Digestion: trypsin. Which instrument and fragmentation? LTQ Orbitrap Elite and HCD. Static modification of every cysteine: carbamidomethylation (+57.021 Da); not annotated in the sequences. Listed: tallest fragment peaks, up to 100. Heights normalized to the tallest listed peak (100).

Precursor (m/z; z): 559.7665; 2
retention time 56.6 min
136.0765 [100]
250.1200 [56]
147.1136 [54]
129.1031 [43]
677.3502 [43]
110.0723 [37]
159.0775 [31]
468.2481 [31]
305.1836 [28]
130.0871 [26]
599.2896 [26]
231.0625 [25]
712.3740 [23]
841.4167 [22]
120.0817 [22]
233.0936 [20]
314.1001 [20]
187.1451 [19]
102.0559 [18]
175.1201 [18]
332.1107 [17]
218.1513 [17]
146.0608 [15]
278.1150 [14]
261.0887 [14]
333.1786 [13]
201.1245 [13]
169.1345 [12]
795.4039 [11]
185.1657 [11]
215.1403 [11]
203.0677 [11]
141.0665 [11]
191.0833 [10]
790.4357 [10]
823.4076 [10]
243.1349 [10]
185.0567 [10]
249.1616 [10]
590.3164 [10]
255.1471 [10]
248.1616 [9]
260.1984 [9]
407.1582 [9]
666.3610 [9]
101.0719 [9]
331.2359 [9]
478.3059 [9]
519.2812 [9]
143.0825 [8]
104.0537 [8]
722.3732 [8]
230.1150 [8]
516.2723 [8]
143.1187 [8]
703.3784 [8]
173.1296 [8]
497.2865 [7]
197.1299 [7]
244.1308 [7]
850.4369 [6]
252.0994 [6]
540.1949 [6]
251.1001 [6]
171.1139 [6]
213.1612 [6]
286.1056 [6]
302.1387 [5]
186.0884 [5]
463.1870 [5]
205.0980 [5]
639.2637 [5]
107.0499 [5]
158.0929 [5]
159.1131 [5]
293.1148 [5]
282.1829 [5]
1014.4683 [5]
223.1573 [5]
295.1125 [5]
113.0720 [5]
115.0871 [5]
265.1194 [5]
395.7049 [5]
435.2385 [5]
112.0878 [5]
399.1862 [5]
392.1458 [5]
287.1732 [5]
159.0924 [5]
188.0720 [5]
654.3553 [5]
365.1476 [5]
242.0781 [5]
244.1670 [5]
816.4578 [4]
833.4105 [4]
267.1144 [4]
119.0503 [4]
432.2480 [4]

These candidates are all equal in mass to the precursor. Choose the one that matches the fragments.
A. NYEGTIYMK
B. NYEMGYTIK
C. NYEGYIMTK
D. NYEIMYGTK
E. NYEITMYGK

D fits best.

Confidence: near certain, 99%
Annotation: imm(E) at 102.0559; imm(M) at 104.0537; y1-H2O at 129.1031; y1-NH3 at 130.0871; imm(Y) at 136.0765; y1 at 147.1136; y2 at 248.1616; a2 at 250.1200; b2-NH3 at 261.0887; b2 at 278.1150; y3-H2O at 287.1732; y3 at 305.1836; b3 at 407.1582; y4 at 468.2481; y5 at 599.2896; y6 at 712.3740; y7-H2O at 823.4076; y7 at 841.4167